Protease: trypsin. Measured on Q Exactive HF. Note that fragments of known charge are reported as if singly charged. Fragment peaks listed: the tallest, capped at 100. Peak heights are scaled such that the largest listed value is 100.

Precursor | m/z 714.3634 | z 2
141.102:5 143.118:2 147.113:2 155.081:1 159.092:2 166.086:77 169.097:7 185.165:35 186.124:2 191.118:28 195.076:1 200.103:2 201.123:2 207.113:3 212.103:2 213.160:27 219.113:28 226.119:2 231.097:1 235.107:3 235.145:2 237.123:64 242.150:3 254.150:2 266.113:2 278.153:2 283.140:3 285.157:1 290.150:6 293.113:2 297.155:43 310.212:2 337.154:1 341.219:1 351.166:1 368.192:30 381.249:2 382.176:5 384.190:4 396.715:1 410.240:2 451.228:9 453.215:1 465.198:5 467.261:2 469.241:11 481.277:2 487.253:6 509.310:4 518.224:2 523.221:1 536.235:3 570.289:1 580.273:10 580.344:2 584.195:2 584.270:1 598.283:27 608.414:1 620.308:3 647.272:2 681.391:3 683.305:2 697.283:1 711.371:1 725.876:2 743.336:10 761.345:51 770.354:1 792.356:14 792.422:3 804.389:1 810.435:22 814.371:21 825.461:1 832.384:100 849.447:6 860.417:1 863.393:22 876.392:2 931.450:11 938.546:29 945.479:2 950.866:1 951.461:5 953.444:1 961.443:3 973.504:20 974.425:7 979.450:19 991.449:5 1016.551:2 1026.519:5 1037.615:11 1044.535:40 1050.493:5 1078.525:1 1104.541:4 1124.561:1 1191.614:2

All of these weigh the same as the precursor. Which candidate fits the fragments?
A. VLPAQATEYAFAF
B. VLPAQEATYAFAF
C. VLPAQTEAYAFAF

Choice A, VLPAQATEYAFAF.

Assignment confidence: 0.99
Ion assignments: y1 = 166.086; a2 = 185.165; b2 = 213.160; y2-H2O = 219.113; y2 = 237.123; internal AFA = 290.150; internal PAQ = 297.155; b3 = 310.212; internal PAQA = 368.192; b4 = 381.249; internal YAF = 382.176; y3 = 384.190; internal LPAQ = 410.240; internal YAFA = 453.215; internal ATEY = 465.198; internal PAQAT = 469.241; b5 = 509.310; b6 = 580.344; internal PAQATE = 598.283; b7 = 681.391; b8-H2O = 792.422; b8 = 810.435; b9 = 973.504; b10-H2O = 1026.519; b10 = 1044.535; b11 = 1191.614